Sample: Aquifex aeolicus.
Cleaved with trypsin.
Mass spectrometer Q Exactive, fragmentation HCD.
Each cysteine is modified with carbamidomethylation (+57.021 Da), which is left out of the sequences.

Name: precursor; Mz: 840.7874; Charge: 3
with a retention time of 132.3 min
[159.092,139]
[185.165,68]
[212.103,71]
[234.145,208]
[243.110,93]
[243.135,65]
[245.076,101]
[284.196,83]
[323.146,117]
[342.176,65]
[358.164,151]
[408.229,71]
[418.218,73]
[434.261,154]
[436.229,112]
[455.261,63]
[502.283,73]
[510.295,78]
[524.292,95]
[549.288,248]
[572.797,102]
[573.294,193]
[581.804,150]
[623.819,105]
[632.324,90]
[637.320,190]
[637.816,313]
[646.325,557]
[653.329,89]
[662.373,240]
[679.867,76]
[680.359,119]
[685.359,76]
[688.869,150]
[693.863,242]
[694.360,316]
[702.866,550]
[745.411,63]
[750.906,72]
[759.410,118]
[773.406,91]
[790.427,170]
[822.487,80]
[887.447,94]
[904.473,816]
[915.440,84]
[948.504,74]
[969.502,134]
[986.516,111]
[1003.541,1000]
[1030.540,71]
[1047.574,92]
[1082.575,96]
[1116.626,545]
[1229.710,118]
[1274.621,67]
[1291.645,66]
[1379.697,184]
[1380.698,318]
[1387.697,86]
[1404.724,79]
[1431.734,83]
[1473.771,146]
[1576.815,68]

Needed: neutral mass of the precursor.
2519.340 Da, obtained as 3 × (m/z − 1.00728).

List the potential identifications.
1. QGHIKPTWVDELIVNQIDTVSK, firm, 99%

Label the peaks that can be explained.
159.092 [W immonium]; 234.145 [y2]; 243.110 [internal NQ]; 243.135 [internal EL]; 245.076 [internal DE]; 323.146 [b3]; 342.176 [internal VNQ]; 418.218 [b4-H2O]; 434.261 [y4]; 436.229 [b4]; 455.261 [internal IVNQ]; 524.292 [b9²⁺]; 549.288 [y5]; 572.797 [b10-H2O²⁺]; 573.294 [b10-NH3²⁺]; 581.804 [b10²⁺]; 637.320 [b11-H2O²⁺]; 637.816 [b11-NH3²⁺]; 646.325 [b11²⁺]; 662.373 [y6]; 693.863 [b12-H2O²⁺]; 694.360 [b12-NH3²⁺]; 702.866 [b12²⁺]; 759.410 [b13²⁺]; 773.406 [y7-NH3]; 790.427 [y7]; 887.447 [y8-NH3]; 904.473 [y8]; 948.504 [b8]; 986.516 [y9-NH3]; 1003.541 [y9]; 1030.540 [b9-NH3]; 1047.574 [b9]; 1116.626 [y10]; 1229.710 [y11]; 1274.621 [b11-NH3]; 1291.645 [b11]; 1387.697 [b12-NH3]; 1404.724 [b12]; 1473.771 [y13]

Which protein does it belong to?
Hydrogenase large subunit (mbhL1, O66895), residues 445 to 466.